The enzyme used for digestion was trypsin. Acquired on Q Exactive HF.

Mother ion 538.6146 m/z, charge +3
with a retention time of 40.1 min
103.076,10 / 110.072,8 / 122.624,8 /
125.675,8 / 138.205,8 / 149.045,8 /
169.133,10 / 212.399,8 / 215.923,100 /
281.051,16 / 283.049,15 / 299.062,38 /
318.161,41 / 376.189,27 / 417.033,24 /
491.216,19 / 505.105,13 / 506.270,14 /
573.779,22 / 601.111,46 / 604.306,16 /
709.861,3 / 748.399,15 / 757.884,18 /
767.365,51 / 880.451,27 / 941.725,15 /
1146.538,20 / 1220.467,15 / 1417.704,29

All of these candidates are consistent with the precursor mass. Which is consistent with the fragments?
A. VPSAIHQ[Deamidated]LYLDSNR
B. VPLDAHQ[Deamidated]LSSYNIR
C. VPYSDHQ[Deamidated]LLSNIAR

A
Ion matches (b and y): 9 for A, 2 for B and 2 for C.

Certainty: 0.95
What each peak is: 110.07 [imm. H], 169.13 [a(2)], 376.19 [y(3)], 491.22 [y(4)], 506.27 [internal PSAIH], 573.78 [y(9)^2], 604.31 [y(5)], 757.88 [y(13)^2], 767.37 [y(6)], 880.45 [y(7)], 1146.54 [y(9)], 1417.70 [y(12)]